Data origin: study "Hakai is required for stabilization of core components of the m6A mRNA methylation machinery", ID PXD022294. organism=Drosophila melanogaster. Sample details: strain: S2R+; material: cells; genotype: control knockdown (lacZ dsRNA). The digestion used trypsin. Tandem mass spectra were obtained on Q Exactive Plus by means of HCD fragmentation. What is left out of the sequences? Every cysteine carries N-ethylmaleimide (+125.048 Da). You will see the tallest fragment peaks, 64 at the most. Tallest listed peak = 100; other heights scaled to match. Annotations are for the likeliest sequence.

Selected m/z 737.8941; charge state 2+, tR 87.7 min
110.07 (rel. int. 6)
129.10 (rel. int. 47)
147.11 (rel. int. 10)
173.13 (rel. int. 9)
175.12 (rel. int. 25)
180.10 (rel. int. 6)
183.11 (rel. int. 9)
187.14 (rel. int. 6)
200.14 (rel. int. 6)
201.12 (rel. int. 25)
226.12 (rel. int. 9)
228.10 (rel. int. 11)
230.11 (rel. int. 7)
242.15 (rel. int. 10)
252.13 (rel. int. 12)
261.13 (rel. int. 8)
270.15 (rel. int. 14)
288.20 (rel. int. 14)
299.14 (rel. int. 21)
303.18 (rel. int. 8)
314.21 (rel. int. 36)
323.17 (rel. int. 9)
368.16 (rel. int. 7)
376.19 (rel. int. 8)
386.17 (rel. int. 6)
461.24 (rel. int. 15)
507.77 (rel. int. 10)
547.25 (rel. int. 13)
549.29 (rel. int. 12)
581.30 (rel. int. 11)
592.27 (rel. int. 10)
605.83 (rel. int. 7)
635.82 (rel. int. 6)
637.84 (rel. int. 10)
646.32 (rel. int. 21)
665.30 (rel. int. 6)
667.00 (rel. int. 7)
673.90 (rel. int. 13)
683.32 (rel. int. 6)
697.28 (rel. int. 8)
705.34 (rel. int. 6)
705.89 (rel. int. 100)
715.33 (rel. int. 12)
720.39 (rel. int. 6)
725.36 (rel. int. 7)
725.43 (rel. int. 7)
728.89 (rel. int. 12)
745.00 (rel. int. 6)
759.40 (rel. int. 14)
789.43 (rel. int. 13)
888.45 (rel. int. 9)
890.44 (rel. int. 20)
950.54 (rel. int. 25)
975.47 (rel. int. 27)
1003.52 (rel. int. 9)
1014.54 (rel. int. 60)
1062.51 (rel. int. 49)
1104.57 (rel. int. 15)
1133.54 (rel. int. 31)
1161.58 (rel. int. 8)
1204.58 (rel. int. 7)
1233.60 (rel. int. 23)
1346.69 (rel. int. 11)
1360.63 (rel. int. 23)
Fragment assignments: 175.12 y1, 376.19 y3, 592.27 y5, 728.89 precursor-H2O++, 890.44 y8, 1003.52 y9, 1104.57 y10, 1233.60 y11, 1346.69 y12
Sequence: KIETLNAITDSNR (very likely, 90%)
Chemical formula: C61H107N19O23; Error: -3.4 ppm; Intensity explained: 14%; Bonds covered: 8 of 12; Species: Drosophila melanogaster